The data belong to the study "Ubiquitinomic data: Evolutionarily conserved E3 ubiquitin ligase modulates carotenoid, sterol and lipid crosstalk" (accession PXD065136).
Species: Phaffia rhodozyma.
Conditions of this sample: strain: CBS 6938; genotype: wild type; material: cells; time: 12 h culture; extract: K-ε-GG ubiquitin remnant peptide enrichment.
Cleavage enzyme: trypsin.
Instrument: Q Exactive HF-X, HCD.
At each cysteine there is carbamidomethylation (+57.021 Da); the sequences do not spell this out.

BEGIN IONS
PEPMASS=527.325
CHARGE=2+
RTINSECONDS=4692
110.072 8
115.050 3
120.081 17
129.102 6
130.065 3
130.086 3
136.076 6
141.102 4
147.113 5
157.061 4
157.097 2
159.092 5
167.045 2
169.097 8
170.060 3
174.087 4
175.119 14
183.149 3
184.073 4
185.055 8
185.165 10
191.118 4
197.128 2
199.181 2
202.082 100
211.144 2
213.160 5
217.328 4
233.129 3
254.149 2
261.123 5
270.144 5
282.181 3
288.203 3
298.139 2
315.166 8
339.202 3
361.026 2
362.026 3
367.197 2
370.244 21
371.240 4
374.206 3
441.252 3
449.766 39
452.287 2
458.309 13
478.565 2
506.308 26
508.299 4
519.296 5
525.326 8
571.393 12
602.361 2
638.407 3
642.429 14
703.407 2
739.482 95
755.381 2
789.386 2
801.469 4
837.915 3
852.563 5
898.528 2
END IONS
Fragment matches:
175.119: y1+
288.203: y2+
458.309: y4+
571.393: y5+
642.429: y6+
739.482: y7+
370.244: y7++
852.563: y8+
202.082: b2+
315.166: b3+
184.073: b2-H2O+
185.055: b2-NH3+
298.139: b3-NH3+
174.087: a2+
141.102: internal-PA-CO
169.097: internal-PA
183.149: internal-LP-CO
211.144: internal-LP
282.181: internal-LPA
339.202: internal-PAIG
452.287: internal-PAIGI
Best hit: SNLPAIGIIR
ID confidence: 0.99
Formula: C47H84N14O13
Monoisotopic mass: 1052.6342 Da
Share of listed intensity explained: 59%
Bond coverage: 7 of 9
Protein match: glutamate--tRNA ligase (A0A0F7SPM3)
Measured neutral mass: 1052.635 Da
Residues the ladder does not order: S1-N2, G7-I8